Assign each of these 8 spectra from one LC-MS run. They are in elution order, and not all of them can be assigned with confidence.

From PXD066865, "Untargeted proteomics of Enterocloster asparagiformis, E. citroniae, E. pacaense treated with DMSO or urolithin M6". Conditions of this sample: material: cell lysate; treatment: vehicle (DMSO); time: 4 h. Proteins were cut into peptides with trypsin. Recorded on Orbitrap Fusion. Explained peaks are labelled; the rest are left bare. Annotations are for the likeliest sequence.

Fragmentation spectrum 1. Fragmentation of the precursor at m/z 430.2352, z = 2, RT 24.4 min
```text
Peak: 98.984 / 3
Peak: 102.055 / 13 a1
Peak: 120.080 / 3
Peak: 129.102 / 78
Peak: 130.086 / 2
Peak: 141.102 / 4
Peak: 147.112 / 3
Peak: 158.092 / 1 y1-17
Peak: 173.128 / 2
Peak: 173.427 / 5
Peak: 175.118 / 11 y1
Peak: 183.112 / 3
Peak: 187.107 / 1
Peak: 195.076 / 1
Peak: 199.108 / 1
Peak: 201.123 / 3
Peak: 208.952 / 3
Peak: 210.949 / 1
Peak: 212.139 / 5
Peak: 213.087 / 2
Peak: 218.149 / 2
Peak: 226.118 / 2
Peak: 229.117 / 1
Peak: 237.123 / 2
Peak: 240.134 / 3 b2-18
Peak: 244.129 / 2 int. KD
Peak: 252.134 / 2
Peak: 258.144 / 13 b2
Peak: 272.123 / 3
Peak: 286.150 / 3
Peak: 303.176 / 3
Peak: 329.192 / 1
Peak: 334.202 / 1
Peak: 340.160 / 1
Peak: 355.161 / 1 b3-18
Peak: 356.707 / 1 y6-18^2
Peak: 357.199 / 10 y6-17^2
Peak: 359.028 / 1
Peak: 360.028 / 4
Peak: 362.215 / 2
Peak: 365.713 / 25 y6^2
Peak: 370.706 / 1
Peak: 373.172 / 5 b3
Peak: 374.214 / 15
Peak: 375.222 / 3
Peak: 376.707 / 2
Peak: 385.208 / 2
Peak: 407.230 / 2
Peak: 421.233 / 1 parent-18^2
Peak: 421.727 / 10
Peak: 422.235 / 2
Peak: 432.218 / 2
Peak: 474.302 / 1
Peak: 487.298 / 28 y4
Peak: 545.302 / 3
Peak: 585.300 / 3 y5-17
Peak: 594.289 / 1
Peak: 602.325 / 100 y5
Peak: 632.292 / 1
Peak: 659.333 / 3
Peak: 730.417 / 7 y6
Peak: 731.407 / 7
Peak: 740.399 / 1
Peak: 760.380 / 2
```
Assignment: EKDAQIR
Assignment confidence: 30%
Competing matches: none in contention

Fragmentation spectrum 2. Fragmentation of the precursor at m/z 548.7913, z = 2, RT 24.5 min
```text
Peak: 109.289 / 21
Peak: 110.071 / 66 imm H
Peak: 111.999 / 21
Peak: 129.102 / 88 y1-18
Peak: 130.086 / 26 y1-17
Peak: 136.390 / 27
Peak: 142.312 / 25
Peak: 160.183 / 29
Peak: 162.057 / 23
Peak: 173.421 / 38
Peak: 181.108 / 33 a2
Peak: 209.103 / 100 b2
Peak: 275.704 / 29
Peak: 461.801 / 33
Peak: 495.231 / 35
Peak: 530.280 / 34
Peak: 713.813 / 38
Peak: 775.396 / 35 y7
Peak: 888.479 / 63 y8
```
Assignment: HALEQGSVQK
Assignment confidence: 60%
Competing matches: none in contention

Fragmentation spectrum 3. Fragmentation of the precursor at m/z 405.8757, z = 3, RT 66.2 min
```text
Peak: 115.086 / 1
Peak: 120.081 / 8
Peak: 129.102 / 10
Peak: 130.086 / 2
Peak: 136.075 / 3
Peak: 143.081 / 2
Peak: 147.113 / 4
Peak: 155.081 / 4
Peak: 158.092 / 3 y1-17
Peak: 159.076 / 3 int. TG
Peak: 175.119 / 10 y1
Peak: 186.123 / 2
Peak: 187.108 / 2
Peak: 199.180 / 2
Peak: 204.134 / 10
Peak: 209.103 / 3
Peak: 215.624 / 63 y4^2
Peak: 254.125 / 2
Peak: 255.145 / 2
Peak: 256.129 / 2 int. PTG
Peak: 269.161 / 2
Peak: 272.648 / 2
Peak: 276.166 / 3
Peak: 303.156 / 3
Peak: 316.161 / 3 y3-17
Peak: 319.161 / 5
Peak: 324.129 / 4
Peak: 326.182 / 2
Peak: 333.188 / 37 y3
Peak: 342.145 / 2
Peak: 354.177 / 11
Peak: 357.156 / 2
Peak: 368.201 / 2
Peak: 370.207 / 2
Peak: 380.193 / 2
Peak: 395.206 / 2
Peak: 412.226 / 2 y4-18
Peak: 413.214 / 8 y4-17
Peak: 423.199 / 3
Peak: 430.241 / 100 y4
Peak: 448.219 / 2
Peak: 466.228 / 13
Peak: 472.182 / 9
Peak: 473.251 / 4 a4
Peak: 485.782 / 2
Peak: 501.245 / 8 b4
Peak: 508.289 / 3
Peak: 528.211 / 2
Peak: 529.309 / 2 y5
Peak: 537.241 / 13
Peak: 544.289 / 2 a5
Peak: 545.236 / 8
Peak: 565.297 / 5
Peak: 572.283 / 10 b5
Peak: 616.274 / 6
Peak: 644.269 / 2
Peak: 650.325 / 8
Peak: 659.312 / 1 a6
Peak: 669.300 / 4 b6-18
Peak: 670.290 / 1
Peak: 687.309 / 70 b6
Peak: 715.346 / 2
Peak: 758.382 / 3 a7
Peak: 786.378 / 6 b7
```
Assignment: KADWADVPTGR
Assignment confidence: 75%
Competing matches: none in contention

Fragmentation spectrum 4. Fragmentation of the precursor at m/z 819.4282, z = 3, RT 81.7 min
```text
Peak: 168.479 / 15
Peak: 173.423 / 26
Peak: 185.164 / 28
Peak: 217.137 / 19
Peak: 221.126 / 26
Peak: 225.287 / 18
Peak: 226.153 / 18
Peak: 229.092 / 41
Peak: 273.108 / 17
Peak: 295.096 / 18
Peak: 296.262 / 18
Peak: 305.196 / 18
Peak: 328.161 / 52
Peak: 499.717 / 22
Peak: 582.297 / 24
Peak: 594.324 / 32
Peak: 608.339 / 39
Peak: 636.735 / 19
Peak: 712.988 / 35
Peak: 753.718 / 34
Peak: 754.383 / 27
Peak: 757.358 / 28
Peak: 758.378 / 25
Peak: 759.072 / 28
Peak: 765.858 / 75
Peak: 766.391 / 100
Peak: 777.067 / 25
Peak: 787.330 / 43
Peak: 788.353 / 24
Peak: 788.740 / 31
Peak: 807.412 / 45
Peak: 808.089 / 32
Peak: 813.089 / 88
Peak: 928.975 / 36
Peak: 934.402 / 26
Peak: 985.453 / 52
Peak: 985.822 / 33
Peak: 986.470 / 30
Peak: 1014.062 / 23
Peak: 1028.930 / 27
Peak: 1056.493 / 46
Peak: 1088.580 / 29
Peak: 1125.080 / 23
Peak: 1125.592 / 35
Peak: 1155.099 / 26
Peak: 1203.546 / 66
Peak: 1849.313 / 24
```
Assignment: none found

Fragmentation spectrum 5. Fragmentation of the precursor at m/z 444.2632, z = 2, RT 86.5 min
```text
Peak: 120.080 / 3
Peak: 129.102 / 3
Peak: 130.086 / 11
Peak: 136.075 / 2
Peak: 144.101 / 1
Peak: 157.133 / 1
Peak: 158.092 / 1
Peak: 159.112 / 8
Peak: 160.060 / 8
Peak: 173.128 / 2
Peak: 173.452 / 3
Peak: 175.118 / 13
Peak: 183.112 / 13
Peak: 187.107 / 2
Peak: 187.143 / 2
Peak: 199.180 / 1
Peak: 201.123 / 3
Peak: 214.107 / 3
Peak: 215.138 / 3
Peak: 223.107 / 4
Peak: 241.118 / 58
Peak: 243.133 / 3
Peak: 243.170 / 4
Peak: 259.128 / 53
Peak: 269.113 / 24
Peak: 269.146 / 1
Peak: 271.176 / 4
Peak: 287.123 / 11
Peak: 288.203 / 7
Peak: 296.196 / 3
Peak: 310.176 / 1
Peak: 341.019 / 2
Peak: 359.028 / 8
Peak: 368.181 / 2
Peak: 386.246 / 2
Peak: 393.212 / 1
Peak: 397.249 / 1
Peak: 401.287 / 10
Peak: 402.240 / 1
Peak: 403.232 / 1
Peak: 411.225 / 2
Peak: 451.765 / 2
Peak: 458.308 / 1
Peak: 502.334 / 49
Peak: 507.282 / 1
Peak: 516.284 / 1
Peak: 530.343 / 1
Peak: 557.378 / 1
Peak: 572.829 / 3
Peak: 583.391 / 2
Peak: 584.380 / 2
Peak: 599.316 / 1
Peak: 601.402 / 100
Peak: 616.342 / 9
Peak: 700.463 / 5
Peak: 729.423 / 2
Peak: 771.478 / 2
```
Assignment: unassigned

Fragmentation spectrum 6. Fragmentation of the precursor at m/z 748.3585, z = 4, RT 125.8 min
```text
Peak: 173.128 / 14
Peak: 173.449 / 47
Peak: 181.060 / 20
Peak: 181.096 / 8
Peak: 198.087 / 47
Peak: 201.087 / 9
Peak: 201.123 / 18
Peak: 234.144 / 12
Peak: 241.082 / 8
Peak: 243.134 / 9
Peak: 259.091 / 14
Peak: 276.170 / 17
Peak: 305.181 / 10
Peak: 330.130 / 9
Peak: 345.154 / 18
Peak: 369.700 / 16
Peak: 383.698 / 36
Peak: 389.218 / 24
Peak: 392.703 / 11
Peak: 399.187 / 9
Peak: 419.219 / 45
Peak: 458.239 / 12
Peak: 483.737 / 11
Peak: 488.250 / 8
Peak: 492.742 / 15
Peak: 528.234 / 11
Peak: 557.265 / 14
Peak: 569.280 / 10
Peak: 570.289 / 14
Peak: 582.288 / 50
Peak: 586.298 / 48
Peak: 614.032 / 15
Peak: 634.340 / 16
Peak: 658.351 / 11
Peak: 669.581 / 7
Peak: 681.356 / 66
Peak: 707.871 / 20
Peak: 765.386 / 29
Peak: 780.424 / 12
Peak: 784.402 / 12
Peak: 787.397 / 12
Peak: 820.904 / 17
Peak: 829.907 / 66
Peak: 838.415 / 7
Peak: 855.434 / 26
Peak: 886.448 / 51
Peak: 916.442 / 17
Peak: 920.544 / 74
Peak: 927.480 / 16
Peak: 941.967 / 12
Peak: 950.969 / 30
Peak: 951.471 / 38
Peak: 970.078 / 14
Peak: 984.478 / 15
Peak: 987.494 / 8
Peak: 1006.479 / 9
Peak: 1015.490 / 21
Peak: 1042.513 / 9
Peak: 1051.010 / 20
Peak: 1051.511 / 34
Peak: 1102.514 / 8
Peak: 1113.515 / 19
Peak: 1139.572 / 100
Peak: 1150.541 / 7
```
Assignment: no reliable match

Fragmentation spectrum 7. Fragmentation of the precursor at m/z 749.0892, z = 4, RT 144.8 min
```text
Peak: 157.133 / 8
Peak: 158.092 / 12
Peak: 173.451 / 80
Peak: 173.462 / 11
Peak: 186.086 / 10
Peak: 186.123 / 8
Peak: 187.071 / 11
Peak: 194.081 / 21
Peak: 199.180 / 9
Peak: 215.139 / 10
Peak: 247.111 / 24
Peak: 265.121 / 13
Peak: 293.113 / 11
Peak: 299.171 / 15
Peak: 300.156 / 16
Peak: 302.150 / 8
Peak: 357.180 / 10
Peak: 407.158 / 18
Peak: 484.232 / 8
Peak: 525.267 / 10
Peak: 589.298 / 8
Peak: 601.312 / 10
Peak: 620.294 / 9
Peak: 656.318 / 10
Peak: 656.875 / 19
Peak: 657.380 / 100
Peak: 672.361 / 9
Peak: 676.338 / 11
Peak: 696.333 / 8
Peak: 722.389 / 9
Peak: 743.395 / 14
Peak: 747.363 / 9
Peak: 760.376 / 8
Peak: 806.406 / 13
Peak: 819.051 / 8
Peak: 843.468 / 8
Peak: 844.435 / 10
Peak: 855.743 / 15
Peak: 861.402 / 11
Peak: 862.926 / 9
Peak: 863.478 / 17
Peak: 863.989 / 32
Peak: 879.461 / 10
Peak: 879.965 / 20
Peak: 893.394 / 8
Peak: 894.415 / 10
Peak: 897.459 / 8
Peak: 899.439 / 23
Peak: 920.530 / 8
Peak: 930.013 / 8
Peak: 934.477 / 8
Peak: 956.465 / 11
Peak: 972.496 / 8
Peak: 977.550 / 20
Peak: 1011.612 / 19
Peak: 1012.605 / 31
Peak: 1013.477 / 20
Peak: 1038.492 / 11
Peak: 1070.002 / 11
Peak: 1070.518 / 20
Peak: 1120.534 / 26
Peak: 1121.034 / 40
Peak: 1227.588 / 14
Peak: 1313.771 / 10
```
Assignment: no confident match

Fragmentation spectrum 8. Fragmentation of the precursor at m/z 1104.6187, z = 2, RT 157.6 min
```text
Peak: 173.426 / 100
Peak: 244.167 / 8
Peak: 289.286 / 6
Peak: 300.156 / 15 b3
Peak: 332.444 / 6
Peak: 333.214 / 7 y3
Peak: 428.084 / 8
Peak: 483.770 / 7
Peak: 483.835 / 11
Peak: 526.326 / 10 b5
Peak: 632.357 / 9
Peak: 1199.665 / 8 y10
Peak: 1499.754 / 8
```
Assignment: LADIIIAQGNPLEDIWLVSK
Assignment confidence: 60%
Competing matches: none in contention